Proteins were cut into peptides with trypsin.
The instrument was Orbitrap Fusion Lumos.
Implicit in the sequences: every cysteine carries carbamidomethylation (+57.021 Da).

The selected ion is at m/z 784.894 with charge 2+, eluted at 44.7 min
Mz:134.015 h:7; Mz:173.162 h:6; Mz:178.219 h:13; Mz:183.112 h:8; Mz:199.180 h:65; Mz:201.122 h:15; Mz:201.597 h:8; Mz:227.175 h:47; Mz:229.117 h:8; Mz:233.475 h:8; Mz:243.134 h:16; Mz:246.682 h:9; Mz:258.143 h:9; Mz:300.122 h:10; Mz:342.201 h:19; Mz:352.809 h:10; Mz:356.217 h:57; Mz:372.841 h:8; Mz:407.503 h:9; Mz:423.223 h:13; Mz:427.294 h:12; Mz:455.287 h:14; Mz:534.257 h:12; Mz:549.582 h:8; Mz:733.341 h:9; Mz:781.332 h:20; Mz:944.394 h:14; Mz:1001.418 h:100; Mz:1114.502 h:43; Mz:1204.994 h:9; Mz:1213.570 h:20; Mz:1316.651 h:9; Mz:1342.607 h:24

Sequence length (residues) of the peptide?
A total of 13 residues.

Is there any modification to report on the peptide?
No reportable modification.

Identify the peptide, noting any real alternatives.
LLEVLGYNDEFEK - 99%

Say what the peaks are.
1001.418 = y8, 199.180 = a2, 356.217 = b3, 227.175 = b2, 1114.502 = y9, 1342.607 = y11, 1213.570 = y10, 781.332 = y6, 342.201 = LEV internal, 243.134 = LE internal, 201.122 = EV-CO internal, 455.287 = b4, 944.394 = y7, 423.223 = y3, 534.257 = y4-H2O, 427.294 = a4, 258.143 = y2-H2O, 229.117 = EV internal

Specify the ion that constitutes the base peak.
m/z 1001.418 is due to y8, that is, the last 8 residues (GYNDEFEK), charge 1+.

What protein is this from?
ribonucleoside-diphosphate reductase (Fjoh_4066, A5FCJ5), residues 107 to 119.

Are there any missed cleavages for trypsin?
There are none.